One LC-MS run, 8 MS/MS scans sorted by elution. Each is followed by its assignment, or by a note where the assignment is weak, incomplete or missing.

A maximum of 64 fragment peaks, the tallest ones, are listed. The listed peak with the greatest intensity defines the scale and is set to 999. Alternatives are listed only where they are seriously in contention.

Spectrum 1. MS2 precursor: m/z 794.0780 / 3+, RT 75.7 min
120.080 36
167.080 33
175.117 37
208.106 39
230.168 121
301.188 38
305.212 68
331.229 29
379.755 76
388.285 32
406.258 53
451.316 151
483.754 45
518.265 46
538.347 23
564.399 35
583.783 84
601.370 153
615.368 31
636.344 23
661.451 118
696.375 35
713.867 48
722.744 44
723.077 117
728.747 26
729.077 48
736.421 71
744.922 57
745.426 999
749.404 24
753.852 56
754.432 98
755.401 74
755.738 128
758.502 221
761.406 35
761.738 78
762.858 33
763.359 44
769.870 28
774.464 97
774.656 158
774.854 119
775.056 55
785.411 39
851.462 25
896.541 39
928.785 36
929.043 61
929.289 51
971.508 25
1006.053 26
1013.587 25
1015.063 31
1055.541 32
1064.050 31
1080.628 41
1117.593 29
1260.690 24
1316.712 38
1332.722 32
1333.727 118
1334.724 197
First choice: (tmtpro)-RAS(ph)PGLS(ph)MPSSSPPIK(tmtpro)
Reliability: 0.90
Alternatives: -
Molecular formula: C85[13C]14H170N22[15N]4O34P2S
Intensity explained: 27%
Bond coverage: 5 of 15
Protein's organism: Homo sapiens
Peak labels: {"758.502": "y4", "601.370": "b3-H3PO4", "451.316": "y1", "661.451": "y3", "583.783": "b8-H3PO4²⁺", "761.738": "precursor-H3PO4³⁺ 13C", "379.755": "y4²⁺", "305.212": "cleaved tag", "518.265": "b7-H3PO4²⁺", "483.754": "b6²⁺", "763.359": "b12-H3PO4²⁺ 13C", "301.188": "b3-H3PO4²⁺", "1316.712": "y10-H3PO4", "564.399": "y2", "761.406": "precursor-H3PO4³⁺", "762.858": "b12-H3PO4²⁺", "331.229": "y3²⁺"}

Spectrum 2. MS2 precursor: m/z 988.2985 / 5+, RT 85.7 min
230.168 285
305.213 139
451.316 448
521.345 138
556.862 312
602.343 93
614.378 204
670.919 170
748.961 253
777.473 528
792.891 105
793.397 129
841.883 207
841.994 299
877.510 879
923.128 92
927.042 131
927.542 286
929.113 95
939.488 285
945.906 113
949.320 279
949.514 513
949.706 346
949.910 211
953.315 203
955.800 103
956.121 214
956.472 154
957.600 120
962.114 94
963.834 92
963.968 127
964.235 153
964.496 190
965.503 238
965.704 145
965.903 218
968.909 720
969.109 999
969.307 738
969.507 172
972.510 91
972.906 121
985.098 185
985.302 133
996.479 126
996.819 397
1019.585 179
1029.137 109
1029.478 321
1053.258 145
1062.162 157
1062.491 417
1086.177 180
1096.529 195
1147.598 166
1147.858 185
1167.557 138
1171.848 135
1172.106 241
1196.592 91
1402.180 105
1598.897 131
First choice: (tmtpro)-S(ph)LDGAAAVDSADRS(ph)PRPTSAPAITQGQVAEGGVLDASAK(tmtpro)K(tmtpro)
Reliability: 0.60
Alternatives: (tmtpro)-S(ph)LDGAAAVDS(ph)ADRSPRPTSAPAITQGQVAEGGVLDASAK(tmtpro)K(tmtpro) (prob. 0.10); (tmtpro)-SLDGAAAVDS(ph)ADRS(ph)PRPTSAPAITQGQVAEGGVLDASAK(tmtpro)K(tmtpro) (prob. 0.05); (tmtpro)-S(ph)LDGAAAVDSADRSPRPTS(ph)APAITQGQVAEGGVLDASAK(tmtpro)K(tmtpro) (prob. 0.05); other (prob. 0.20)
Positional isomers that this scan does not fully resolve.
Peak labels under the best match: {"877.510": "y12²⁺", "777.473": "y10²⁺", "451.316": "y1", "1062.491": "b28³⁺ 13C", "1029.478": "b27³⁺ 13C", "556.862": "y5²⁺", "841.994": "y11²⁺", "927.542": "y13²⁺ 13C", "748.961": "y9²⁺", "841.883": "b14-H3PO4²⁺", "614.378": "y6²⁺", "1147.858": "b31³⁺", "1019.585": "y15²⁺", "670.919": "y7²⁺", "1062.162": "b28³⁺", "1053.258": "y26³⁺", "305.213": "cleaved tag", "521.345": "y4²⁺", "927.042": "y13²⁺", "1029.137": "b27³⁺", "602.343": "b3-H3PO4"}

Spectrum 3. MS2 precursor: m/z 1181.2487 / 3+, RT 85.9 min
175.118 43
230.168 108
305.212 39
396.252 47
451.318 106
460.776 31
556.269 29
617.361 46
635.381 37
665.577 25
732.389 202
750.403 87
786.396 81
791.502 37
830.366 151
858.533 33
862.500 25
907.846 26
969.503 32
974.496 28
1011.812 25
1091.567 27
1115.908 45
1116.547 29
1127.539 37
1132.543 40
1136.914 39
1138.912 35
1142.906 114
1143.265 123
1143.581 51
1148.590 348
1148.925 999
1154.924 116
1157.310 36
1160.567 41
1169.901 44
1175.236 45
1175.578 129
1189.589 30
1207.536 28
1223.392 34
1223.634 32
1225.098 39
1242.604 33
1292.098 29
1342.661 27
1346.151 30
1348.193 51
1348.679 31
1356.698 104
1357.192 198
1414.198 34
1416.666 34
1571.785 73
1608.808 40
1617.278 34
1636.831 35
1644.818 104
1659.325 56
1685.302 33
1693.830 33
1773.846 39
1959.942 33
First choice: (tmtpro)-RS(ph)SDPALIGLSTSVSDSNFSSEEPSRK(tmtpro)
Reliability: 0.45
Alternatives: (tmtpro)-RSS(ph)DPALIGLSTSVSDSNFSSEEPSRK(tmtpro) (prob. 0.40)
Positional isomers that this scan does not fully resolve.
Protein's organism: Homo sapiens
Peak labels under the best match: {"1148.925": "precursor-H3PO4³⁺ 13C", "1148.590": "precursor-H3PO4³⁺", "732.389": "b4-H3PO4", "1357.192": "y23²⁺ 13C", "830.366": "b4", "1175.578": "precursor-NH3³⁺", "451.318": "y1", "1356.698": "y23²⁺", "786.396": "y11²⁺", "1571.785": "y11", "1348.193": "y23-NH3²⁺", "396.252": "y4²⁺", "617.361": "b3-H3PO4", "1175.236": "precursor-H2O³⁺", "1773.846": "y13", "305.212": "cleaved tag", "791.502": "y4", "1414.198": "y24²⁺", "1959.942": "y15", "1223.634": "y8", "460.776": "y5²⁺", "556.269": "b7²⁺"}

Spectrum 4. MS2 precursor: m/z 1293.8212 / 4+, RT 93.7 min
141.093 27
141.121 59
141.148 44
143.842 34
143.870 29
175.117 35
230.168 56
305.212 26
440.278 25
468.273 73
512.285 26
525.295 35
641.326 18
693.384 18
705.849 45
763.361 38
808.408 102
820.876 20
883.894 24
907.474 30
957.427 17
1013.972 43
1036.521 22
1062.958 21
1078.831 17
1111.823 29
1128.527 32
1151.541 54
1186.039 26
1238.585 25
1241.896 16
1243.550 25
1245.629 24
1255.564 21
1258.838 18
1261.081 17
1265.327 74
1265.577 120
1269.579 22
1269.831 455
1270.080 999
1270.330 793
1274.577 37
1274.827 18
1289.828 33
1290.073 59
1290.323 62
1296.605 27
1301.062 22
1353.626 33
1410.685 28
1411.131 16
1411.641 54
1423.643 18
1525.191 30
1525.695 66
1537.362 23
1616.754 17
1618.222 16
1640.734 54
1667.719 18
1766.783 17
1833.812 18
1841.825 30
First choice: (tmtpro)-YGYIPPSYNLPDHPHFHWAQQYPS(ph)GRS(ph)VTEM(ox)EVMQFLNR
Reliability: 0.10
Alternatives: (tmtpro)-YGY(ph)IPPSYNLPDHPHFHWAQQYPSGRS(ph)VTEM(ox)EVMQFLNR (prob. 0.05); (tmtpro)-YGYIPPSYNLPDHPHFHWAQQY(ph)PSGRS(ph)VTEM(ox)EVMQFLNR (prob. 0.05); (tmtpro)-YGYIPPS(ph)YNLPDHPHFHWAQQYPSGRS(ph)VTEM(ox)EVMQFLNR (prob. 0.05); other (prob. 0.75)
Positional isomers that this scan does not fully resolve.
Peak labels under the best match: {"808.408": "y6", "468.273": "b1", "1640.734": "b24²⁺", "175.117": "y1", "525.295": "b2", "907.474": "y7", "305.212": "cleaved tag", "440.278": "a1", "1245.629": "b8", "1036.521": "y8"}

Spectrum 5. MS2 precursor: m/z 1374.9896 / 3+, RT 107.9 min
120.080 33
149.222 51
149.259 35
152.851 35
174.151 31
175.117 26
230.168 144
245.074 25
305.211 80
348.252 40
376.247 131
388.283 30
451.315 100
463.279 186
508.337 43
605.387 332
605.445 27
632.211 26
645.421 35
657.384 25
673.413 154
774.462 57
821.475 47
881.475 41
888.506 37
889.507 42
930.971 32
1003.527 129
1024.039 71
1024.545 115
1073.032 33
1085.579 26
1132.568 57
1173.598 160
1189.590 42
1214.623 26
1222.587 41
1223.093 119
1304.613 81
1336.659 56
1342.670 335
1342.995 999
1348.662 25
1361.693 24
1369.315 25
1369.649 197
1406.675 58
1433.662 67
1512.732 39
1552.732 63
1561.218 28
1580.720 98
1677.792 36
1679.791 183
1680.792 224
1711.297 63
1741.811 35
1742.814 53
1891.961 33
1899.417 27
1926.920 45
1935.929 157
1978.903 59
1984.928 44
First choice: (tmtpro)-ASPITNDGEDEFVPSDGLDK(tmtpro)DEYTFS(ph)PGK(tmtpro)
Reliability: 0.98
Alternatives: -
Molecular formula: C160[13C]21H276N35[15N]6O65P
Intensity explained: 51%
Bond coverage: 16 of 28
Protein's organism: Homo sapiens
Peak labels: {"605.387": "y3", "1680.792": "b13 13C", "463.279": "b2", "1679.791": "b13", "1173.598": "y16-H3PO4²⁺", "673.413": "b4", "376.247": "b1", "1003.527": "b7", "1024.545": "y13-H3PO4²⁺ 13C", "451.315": "y1", "1580.720": "b12", "1304.613": "b10", "305.211": "cleaved tag", "1024.039": "y13-H3PO4²⁺", "1433.662": "b11", "1552.732": "a12", "1978.903": "b16", "774.462": "b5", "1336.659": "y18-H2O²⁺", "821.475": "y5-H3PO4", "508.337": "y2", "1189.590": "b9", "889.507": "b6 13C", "1222.587": "y16²⁺", "881.475": "y10-H3PO4²⁺", "348.252": "a1", "888.506": "b6", "645.421": "a4", "1073.032": "y13²⁺", "120.080": "imm F", "1085.579": "y7-H3PO4", "1214.623": "y8-H3PO4", "1369.315": "precursor-NH3³⁺", "245.074": "ED internal", "1348.662": "b20²⁺"}

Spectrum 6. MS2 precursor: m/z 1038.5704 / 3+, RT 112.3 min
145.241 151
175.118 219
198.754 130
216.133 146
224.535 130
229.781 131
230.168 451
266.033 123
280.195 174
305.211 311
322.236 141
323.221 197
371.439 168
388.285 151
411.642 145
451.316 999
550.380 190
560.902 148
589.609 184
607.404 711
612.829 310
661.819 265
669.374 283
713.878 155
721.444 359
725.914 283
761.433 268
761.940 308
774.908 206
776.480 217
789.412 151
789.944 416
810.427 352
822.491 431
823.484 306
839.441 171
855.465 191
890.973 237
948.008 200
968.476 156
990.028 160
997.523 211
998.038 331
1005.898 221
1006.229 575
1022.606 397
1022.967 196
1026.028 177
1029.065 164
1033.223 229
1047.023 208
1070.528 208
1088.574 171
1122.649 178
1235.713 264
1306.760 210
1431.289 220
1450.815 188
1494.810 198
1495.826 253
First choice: (tmtpro)-TK(tmtpro)SS(ph)DDLLAGMAGGVTVTNGVK(tmtpro)
Reliability: 0.35
Alternatives: (tmtpro)-T(ph)K(tmtpro)SSDDLLAGMAGGVTVTNGVK(tmtpro) (prob. 0.30); (tmtpro)-TK(tmtpro)S(ph)SDDLLAGMAGGVTVTNGVK(tmtpro) (prob. 0.25)
Positional isomers that this scan does not fully resolve.
Peak labels under the best match: {"451.316": "y1", "607.404": "y3", "1006.229": "precursor-H3PO4³⁺ 13C", "822.491": "y5", "789.944": "b10-H3PO4²⁺", "1022.606": "y7", "721.444": "y4", "810.427": "b9²⁺", "305.211": "cleaved tag", "612.829": "b6-H3PO4²⁺", "761.940": "b9-H3PO4²⁺ 13C", "669.374": "b7-H3PO4²⁺", "725.914": "b8-H3PO4²⁺", "761.433": "b9-H3PO4²⁺", "661.819": "b6²⁺", "1235.713": "y10", "1495.826": "y13 13C", "890.973": "b12-H3PO4²⁺", "1005.898": "precursor-H3PO4³⁺", "997.523": "b15-H3PO4²⁺", "1306.760": "y11", "774.908": "b8²⁺", "948.008": "b14-H3PO4²⁺", "1494.810": "y13", "855.465": "b11-H3PO4²⁺", "550.380": "y2", "1450.815": "b8-H3PO4", "968.476": "b13²⁺"}

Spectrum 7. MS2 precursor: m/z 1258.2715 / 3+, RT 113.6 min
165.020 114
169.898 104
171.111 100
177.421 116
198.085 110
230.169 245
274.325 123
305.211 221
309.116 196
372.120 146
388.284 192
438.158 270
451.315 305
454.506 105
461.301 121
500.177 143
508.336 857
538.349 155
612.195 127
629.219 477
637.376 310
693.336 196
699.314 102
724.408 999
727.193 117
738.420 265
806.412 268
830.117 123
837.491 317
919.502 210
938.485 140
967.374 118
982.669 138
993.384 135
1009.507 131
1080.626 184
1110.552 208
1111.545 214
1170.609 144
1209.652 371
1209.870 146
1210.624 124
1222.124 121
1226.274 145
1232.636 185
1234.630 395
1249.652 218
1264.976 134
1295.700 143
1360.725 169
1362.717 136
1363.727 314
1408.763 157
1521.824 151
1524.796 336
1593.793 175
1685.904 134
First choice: (tmtpro)-GSDELLSGSVLSS(ph)PNSNMSSMVVTANGNDSK(tmtpro)
Reliability: 0.50
Alternatives: (tmtpro)-GSDELLSGSVLSSPNSNMS(ph)SMVVTANGNDSK(tmtpro) (prob. 0.10); (tmtpro)-GSDELLSGSVLSSPNSNMSS(ph)MVVTANGNDSK(tmtpro) (prob. 0.10); (tmtpro)-GSDELLSGSVLSSPNS(ph)NMSSMVVTANGNDSK(tmtpro) (prob. 0.10); other (prob. 0.20)
Positional isomers that this scan does not fully resolve.
Peak labels under the best match: {"1209.652": "y9", "451.315": "y1", "806.412": "b5", "305.211": "cleaved tag", "1249.652": "b10", "919.502": "b6", "1110.552": "y8", "693.336": "b4", "538.349": "y2", "938.485": "y6", "1362.717": "b11", "1009.507": "y7"}

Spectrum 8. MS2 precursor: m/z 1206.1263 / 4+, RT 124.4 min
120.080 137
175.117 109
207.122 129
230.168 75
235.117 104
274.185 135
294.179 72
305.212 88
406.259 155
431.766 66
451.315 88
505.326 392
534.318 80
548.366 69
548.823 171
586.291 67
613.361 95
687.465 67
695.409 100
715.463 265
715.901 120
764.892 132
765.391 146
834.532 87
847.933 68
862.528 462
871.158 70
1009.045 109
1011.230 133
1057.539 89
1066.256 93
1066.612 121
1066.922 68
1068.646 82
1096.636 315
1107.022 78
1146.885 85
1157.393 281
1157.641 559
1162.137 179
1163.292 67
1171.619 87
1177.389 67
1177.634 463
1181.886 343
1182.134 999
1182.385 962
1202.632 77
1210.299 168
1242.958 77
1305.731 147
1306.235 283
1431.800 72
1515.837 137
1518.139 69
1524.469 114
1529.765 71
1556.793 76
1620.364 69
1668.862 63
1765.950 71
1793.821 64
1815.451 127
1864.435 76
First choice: (tmtpro)-TVPLFPHPPVPSLSTSESK(tmtpro)PPPQPS(ph)PPTS(ph)PVRTPLEVR
Reliability: 0.75
Alternatives: (tmtpro)-TVPLFPHPPVPSLSTSESK(tmtpro)PPPQPS(ph)PPTSPVRT(ph)PLEVR (prob. 0.05); (tmtpro)-TVPLFPHPPVPSLSTSESK(tmtpro)PPPQPS(ph)PPT(ph)SPVRTPLEVR (prob. 0.05)
Positional isomers that this scan does not fully resolve.
Protein's organism: Homo sapiens
Peak labels under the best match: {"862.528": "b5", "505.326": "b2", "1096.636": "b7", "1306.235": "b19²⁺ 13C", "715.463": "b4", "548.823": "b7²⁺", "406.259": "b1", "1305.731": "b19²⁺", "765.391": "y13²⁺ 13C", "120.080": "imm F", "274.185": "y2", "764.892": "y13²⁺", "715.901": "y13-H3PO4²⁺", "175.117": "y1", "695.409": "b10²⁺", "613.361": "y5", "1057.539": "y19-H3PO4²⁺", "305.212": "cleaved tag", "834.532": "a5", "1068.646": "a7", "294.179": "PPV internal", "847.933": "y15-H3PO4²⁺", "687.465": "a4"}

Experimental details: The study's record names Homo sapiens and Bos taurus. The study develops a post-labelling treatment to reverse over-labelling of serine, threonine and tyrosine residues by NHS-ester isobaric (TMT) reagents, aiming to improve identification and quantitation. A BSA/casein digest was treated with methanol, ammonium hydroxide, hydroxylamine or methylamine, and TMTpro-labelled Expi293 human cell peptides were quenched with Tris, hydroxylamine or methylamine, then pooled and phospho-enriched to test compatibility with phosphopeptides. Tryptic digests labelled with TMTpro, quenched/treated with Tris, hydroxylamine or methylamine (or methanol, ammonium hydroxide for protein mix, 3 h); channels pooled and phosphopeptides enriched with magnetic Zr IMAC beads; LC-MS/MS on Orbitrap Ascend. Experimental condition: strain: Expi293; material: cell line tryptic peptides; treatment: pooled quench conditions; extract: phosphopeptide enriched (Zr IMAC); pooled channels: Tris, hydroxylamine, methylamine quench. Protease for the digest: trypsin. For these measurements the instrument was Orbitrap Ascend and fragmentation was done by HCD.